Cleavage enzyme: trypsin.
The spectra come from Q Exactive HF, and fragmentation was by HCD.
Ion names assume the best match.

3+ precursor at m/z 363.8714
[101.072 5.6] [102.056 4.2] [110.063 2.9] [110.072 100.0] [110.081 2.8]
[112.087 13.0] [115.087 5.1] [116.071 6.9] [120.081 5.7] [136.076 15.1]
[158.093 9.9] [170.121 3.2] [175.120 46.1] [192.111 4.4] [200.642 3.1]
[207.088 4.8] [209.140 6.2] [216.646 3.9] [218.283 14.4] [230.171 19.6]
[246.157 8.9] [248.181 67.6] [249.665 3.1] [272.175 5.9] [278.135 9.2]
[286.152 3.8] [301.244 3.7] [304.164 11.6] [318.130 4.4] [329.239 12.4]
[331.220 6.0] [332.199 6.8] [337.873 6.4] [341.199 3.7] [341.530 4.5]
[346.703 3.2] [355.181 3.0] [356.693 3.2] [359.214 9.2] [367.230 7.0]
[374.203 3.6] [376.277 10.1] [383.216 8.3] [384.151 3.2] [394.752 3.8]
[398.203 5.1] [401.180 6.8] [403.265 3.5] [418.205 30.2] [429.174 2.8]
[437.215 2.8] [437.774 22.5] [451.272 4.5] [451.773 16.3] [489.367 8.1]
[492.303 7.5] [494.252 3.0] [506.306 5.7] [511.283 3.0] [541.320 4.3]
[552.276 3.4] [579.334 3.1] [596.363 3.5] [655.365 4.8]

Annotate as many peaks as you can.
y1 +R 175.12; y2 +A 246.16; y3 +H 383.22; y3(2+) 192.11; b1 +[TMT6plex]-V 329.24; b2 +Y 492.30; b3 +S 579.33; y1-NH3 158.09; y4-NH3 494.25; a1 301.24; Q immonium 101.07; H immonium 110.07; R-NH3 immonium 112.09; Y immonium 136.08; tag ion 230.17

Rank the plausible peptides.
{"[TMT6plex]-VYSQHAR": "99%"}

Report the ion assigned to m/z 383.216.
The annotation at m/z 383.216 is y3, which stands for the last 3 residues (HAR), charge 1+.

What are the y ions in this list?
y1, y2 and y3.

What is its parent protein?
Nonsense-mediated mRNA decay factor SMG8 (Smg8, D3ZQ80), residues 534 to 540; the same sequence is also encoded elsewhere (other genes: 1).